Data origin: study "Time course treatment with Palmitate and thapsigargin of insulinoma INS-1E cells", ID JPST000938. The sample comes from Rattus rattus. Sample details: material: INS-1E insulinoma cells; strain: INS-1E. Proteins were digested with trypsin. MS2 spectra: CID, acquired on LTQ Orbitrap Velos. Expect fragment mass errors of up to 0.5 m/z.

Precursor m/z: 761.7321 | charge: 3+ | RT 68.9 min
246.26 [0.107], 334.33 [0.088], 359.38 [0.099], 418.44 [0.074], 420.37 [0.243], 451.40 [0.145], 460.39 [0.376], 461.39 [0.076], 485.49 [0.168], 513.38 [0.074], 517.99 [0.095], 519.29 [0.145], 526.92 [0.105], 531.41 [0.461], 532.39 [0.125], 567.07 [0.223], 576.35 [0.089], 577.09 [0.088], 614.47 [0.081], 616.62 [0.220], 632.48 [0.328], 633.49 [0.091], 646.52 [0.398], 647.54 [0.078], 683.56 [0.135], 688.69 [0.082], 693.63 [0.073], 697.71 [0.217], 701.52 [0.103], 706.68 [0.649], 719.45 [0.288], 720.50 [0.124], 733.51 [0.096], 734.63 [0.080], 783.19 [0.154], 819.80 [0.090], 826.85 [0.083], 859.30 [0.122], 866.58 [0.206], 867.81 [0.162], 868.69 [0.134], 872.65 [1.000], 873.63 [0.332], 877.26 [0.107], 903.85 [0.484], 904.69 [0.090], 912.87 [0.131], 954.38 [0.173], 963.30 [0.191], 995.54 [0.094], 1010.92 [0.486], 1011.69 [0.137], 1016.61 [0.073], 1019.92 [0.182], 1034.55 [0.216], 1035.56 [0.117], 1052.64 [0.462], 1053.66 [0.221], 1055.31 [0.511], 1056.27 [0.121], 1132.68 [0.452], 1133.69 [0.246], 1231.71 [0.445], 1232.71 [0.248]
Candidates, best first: {"[iTRAQ8plex]-LLDPEPYVGEM[Oxidation]STATLAR": "99%"}
PTMs: an iTRAQ 8-plex tag on the N-terminus and oxidation on M11 | Precursor error: -1.2 ppm | Intensity explained: 77% | Cleavages seen: 14 of 17 | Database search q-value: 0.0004 | Stretches of unproven order: L2-D3, P4-E5, P6-Y7
Peak annotations: 246.26 (y2+), 359.38 (y3+), 418.44 (b1+), 460.39 (y4+), 461.39 (y4+ isotope), 517.99 (y10-H2O++), 526.92 (y10++), 531.41 (y5+), 532.39 (y5+ isotope), 576.35 (y11++), 614.47 (y6-H2O+), 632.48 (y6+), 633.49 (y6+ isotope), 646.52 (b3+), 647.54 (b3+ isotope), 701.52 (y7-H2O+), 706.68 (y13++), 719.45 (y7+), 720.50 (y7+ isotope), 783.19 (b11++), 819.80 (y15++), 826.85 (b12++), 866.58 (y8+), 872.65 (b5+), 873.63 (b5+ isotope), 877.26 (b13++ or y16++), 903.85 (b14-H2O++), 912.87 (b14++), 963.30 (b15++), 995.54 (y9+), 1010.92 (b16-H2O++), 1019.92 (b16++), 1034.55 (y10-H2O+), 1035.56 (y10-H2O+ isotope), 1052.64 (y10+), 1053.66 (y10+ isotope), 1055.31 (b17++), 1132.68 (b7+), 1133.69 (b7+ isotope), 1231.71 (b8+), 1232.71 (b8+ isotope)